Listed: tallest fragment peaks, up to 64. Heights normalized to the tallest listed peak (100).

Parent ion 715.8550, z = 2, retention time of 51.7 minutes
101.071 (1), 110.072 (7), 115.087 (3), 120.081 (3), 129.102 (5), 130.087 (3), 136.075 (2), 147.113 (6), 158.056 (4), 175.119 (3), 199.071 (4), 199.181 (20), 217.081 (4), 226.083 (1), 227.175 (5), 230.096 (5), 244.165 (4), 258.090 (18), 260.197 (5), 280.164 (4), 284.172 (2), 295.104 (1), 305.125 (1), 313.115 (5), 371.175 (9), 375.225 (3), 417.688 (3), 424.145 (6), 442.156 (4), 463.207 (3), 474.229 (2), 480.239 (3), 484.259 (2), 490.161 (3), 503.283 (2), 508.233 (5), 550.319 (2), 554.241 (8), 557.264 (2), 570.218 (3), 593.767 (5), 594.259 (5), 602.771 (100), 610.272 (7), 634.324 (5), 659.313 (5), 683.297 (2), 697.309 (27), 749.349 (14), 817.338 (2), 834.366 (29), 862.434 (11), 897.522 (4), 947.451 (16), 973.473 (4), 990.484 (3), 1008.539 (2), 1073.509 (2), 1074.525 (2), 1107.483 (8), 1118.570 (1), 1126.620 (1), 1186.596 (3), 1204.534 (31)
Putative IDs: {"LLPC(cam)LHSFC(cam)QR": "near certain"}
Mods: carbamidomethylation on C4 and carbamidomethylation on C9; Chemical formula: C62H99N19O16S2; Theoretical neutral mass: 1429.6959 Da; Precursor error: -0.3 ppm; Backbone bonds with an ion: 9 of 10; Protein match: Transcription intermediary factor 1-alpha (TRIM24, O15164); Residues: 70-80; Taxon: Homo sapiens; Order not shown by the fragments: C9-Q10
Assignments: 101.071 = Q immonium, 110.072 = H immonium, 120.081 = F immonium, 175.119 = y1+, 199.181 = a2+, 227.175 = b2+, 230.096 = internal-PC(cam)-CO, 258.090 = internal-PC(cam), 371.175 = internal-LPC(cam), 417.688 = y6++, 463.207 = y3+, 474.229 = y7++, 484.259 = b4+, 508.233 = internal-PC(cam)LH, 554.241 = y8++, 593.767 = y9-H2O++, 594.259 = y9-NH3++, 602.771 = y9++, 610.272 = y4+, 659.313 = y10++, 697.309 = y5+, 817.338 = y6-NH3+, 834.366 = y6+, 947.451 = y7+, 1107.483 = y8+, 1204.534 = y9+

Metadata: Material from Homo sapiens was analysed. Sample conditions: strain: U2OS; treatment: hydroxyurea; time: 24 h; extract: His10-SUMO-2 conjugate purification (denaturing). Digestion: trypsin. The spectra were recorded with HCD fragmentation.